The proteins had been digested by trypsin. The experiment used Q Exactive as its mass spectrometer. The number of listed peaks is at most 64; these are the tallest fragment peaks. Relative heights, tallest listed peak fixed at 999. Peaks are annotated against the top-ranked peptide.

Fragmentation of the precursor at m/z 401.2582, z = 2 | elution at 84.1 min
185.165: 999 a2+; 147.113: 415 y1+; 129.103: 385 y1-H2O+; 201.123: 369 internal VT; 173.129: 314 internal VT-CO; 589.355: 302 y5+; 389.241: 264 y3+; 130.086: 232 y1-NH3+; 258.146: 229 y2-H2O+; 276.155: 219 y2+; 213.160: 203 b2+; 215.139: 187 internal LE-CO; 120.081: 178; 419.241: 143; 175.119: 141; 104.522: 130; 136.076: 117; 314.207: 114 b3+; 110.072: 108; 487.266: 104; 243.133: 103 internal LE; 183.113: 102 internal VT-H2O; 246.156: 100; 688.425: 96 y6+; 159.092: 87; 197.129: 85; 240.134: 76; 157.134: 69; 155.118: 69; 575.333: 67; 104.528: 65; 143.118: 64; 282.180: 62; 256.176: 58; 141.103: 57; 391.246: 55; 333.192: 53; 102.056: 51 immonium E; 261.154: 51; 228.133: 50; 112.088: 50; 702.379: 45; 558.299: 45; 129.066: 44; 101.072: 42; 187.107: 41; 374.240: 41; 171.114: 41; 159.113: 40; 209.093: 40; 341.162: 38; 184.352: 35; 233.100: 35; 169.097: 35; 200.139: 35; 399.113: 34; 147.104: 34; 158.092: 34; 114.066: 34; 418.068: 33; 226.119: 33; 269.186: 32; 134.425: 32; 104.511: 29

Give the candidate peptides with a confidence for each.
LVTVLEK
ID confidence: almost certain
Other contenders: none found

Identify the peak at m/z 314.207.
m/z: 314.207 | Ion: b3+ | Description: the first 3 residues (LVT), charge 1+

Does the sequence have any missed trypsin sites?
None present.

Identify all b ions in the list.
b2 and b3.

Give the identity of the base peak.
m/z 185.165 is assigned as a2+, that is, the first 2 residues (LV), charge 1+, minus CO.